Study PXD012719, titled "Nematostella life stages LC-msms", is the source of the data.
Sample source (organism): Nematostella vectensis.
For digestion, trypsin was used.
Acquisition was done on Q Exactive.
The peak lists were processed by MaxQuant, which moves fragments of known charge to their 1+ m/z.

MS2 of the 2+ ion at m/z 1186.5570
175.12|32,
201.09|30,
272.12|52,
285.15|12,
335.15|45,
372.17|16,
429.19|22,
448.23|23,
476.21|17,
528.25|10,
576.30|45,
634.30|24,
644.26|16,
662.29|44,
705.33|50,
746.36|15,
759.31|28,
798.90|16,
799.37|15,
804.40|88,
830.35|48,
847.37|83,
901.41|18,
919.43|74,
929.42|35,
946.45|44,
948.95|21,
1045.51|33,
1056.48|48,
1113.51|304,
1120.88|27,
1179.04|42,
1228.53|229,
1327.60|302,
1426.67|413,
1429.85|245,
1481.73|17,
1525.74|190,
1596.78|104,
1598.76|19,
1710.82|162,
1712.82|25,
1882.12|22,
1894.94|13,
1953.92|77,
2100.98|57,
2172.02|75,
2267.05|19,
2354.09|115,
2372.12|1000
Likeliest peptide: AEAFGWNAVVVDGHDVEQIC[Carbamidomethyl]R
ID confidence: 99%
Modifications: carbamidomethylation on C20
Elemental formula: C103H154N30O33S
Calculated monoisotopic mass: 2371.1015 Da
Cleavages seen: 19 of 20
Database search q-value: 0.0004
Organism: Nematostella vectensis
Neutral mass: 2371.099 Da
Peak identities: 175.12 y1, 335.15 y2, 448.23 y3, 576.30 y4, 705.33 y5, 804.40 y6, 919.43 y7, 1056.48 y8, 1113.51 y9, 1228.53 y10, 1327.60 y11, 1426.67 y12, 1525.74 y13, 1596.78 y14, 798.90 y14²⁺, 1710.82 y15, 948.95 y16²⁺, 1953.92 y17, 2100.98 y18, 2172.02 y19, 201.09 b2, 272.12 b3, 476.21 b5, 662.29 b6, 847.37 b8, 946.45 b9, 1045.51 b10, 901.41 y7-H2O, 759.31 b7-NH3, 830.35 b8-NH3, 929.42 b9-NH3, 634.30 a6, 2372.12 parent, 285.15 internal NAV, 372.17 internal WNA, 429.19 internal GWNA